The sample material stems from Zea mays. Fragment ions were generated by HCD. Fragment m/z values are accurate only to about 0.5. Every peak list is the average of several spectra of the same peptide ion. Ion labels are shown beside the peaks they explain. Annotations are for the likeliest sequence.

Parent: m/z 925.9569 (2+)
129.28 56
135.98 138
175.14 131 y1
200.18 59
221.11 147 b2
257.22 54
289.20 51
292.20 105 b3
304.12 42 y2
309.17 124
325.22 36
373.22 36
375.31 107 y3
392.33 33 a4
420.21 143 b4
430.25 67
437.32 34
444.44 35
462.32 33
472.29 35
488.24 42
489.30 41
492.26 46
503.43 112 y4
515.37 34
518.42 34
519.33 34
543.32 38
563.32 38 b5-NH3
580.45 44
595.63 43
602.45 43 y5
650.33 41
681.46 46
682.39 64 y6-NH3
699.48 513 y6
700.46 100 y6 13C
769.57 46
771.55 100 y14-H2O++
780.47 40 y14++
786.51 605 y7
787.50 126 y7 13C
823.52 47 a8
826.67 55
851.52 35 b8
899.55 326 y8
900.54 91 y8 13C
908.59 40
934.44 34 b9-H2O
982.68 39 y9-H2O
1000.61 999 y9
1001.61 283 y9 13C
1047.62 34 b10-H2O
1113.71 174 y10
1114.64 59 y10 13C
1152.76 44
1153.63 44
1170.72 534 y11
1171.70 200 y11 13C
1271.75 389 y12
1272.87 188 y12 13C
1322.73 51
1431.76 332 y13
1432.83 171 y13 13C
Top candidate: YGAQC(+57.02)TGITLSPVQAER
Confidence: very strong
Alternative assignments: none
Modifications: carbamidomethylation on C5
Molecular formula: C78H127N23O27S
Theoretical neutral mass: 1849.8992 Da
Intensity explained: 81%
Backbone bonds with an ion: 15 of 16